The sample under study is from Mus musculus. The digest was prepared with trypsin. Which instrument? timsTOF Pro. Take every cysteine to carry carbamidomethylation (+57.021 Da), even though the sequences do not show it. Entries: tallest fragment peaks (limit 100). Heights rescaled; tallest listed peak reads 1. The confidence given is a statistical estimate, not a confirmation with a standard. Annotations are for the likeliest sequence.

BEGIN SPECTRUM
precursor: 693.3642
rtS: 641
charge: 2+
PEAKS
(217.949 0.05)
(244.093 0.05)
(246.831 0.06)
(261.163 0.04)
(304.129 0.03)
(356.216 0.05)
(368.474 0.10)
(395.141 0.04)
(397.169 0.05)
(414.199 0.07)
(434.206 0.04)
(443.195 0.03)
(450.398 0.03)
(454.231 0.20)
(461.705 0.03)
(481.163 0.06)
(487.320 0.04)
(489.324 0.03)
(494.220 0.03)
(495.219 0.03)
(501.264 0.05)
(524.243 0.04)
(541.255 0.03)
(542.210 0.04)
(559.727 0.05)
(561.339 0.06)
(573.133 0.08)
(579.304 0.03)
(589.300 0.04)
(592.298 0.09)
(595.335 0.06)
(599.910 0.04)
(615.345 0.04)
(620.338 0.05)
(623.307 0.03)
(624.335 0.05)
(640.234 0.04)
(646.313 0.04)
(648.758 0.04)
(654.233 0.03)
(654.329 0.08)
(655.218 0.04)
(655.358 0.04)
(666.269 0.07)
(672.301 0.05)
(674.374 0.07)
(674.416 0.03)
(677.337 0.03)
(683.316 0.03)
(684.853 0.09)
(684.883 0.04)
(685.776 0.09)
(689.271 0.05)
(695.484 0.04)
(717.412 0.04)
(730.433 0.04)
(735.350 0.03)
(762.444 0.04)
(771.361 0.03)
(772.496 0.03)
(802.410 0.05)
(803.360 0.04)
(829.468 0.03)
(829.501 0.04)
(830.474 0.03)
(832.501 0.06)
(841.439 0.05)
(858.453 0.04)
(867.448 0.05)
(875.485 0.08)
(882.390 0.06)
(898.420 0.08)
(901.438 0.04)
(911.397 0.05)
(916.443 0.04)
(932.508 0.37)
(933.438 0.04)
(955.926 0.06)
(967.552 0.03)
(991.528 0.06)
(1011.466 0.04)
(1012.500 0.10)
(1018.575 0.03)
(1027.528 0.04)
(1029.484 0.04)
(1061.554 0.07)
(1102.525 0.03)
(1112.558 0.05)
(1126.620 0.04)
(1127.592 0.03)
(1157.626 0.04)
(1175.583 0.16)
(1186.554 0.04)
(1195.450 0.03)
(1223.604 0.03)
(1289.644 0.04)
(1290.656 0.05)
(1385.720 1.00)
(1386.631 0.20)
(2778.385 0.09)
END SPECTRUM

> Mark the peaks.
y9 932.508 | b4 454.231 | y11 1175.583 | b10 1012.500 | prec-NH3^2 684.853 | y8 875.485 | int(INEG) 414.199 | y10 1061.554 | b9-NH3 882.390 | int(EGG) 244.093 | y4 487.320 | y8-NH3 858.453 | y6 717.412 | y11-H2O^2 579.304 | b5-NH3 494.220

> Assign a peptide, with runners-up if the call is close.
- PINEGGTTELLNK (confidence 99%)

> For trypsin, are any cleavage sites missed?
Missed sites: 0.

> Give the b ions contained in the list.
b4 and b10.